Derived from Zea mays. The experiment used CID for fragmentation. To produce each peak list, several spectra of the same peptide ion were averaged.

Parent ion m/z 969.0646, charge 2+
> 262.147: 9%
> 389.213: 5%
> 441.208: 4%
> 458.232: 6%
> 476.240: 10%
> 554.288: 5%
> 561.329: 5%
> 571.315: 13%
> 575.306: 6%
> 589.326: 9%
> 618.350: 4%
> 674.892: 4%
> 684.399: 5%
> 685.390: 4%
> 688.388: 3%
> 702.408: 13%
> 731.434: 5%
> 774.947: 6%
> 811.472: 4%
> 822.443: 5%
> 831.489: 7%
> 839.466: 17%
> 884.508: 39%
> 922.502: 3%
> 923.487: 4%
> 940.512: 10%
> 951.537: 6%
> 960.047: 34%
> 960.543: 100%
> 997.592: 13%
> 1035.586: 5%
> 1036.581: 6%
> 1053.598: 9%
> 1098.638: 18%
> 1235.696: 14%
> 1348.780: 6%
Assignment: QFLSILHTIPVIVVDSR (confidence 99%)
PTMs: none; Molecular formula: C90H149N23O24; Theoretical neutral mass: 1936.1146 Da; Explained intensity: 95%; Bonds covered: 12 of 16
Explained peaks: precursor-17^2 at 960.54 | y8 at 884.51 | precursor-18^2 at 960.05 | y10 at 1098.64 | b7 at 839.47 | y11 at 1235.70 | b6 at 702.41 | y9 at 997.59 | b5-18 at 571.32 | b8 at 940.51 | b4 at 476.24 | b9 at 1053.60 | b5 at 589.33 | y2 at 262.15 | y15^2 at 831.49 | y5 at 575.31 | y12 at 1348.78 | b4-18 at 458.23 | y14^2 at 774.95 | b9-18 isotope at 1036.58 | a5 at 561.33 | b6-18 at 684.40 | b9-18 at 1035.59 | b7-17 at 822.44 | b3 at 389.21 | b13^2 at 731.43 | a7 at 811.47 | b8-17 at 923.49 | y11^2 at 618.35 | y12^2 at 674.89 | y6 at 688.39 | b8-18 at 922.50